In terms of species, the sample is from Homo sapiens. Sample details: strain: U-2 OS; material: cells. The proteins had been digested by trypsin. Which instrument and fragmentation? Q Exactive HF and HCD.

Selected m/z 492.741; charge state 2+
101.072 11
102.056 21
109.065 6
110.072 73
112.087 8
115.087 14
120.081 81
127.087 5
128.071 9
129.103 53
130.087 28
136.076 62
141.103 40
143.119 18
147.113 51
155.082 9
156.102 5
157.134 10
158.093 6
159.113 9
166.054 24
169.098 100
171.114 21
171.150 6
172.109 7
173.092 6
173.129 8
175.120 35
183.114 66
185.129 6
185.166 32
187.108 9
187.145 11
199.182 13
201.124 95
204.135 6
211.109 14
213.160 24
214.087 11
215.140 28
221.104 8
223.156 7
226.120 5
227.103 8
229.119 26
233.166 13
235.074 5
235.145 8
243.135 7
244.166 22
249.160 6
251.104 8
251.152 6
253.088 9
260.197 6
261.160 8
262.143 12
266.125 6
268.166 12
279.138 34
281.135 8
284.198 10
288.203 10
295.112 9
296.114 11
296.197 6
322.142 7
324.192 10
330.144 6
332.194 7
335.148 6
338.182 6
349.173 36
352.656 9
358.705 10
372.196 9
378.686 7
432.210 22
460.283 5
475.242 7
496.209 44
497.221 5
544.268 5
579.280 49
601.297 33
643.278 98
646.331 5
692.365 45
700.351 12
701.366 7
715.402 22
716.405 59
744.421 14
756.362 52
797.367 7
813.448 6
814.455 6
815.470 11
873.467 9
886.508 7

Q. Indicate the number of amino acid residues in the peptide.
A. The peptide has 8 residues.

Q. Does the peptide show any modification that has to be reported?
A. Yes. Mods: oxidation on M5.

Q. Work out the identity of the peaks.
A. {"643.278": "y5", "201.124": "a2", "120.081": "imm F", "129.103": "y1-H2O", "756.362": "y6", "147.113": "y1", "579.280": "y5-CH4SO", "692.365": "y6-CH4SO", "496.209": "y4", "349.173": "y3", "130.087": "y1-NH3", "229.119": "b2", "432.210": "y4-CH4SO", "102.056": "a1", "211.109": "b2-H2O", "262.143": "y2", "324.192": "b3-H2O", "322.142": "y5++", "378.686": "y6++"}

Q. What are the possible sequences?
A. EVIFM[Oxidation]SDK
Conf.: 0.99

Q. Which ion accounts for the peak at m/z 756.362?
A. The ion observed at m/z 756.362 is y6. It represents the last 6 residues (IFMSDK), charge 1+.